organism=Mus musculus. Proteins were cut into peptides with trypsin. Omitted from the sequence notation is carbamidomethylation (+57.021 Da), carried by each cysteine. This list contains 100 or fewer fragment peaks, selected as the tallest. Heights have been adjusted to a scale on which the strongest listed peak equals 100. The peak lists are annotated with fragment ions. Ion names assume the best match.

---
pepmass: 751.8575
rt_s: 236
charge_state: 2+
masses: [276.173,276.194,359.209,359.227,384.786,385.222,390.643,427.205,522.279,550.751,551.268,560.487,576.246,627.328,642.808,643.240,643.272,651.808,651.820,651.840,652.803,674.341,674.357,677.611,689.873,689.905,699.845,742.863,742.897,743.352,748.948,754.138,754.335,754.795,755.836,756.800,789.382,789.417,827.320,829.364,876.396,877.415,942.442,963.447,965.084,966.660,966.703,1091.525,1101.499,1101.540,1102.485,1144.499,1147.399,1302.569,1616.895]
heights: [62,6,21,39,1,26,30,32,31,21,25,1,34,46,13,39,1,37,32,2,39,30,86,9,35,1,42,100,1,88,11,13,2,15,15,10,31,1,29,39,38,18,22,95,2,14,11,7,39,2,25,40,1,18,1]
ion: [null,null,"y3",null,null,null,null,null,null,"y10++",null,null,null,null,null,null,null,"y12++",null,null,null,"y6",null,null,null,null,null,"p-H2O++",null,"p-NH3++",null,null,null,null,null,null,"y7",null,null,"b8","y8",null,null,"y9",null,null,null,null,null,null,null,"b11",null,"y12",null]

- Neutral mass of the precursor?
  Taking the proton mass 1.00728 off the m/z and then multiplying by 2 gives 1501.700 Da.

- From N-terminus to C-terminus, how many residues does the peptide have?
  The peptide is 14 residues long.

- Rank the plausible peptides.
    TVTTHSSDSEVPSR (confidence 99%)

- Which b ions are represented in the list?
  b8 and b11.

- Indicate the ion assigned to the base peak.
  Peak at m/z 742.863, assigned p-H2O++: the whole peptide after loss of water.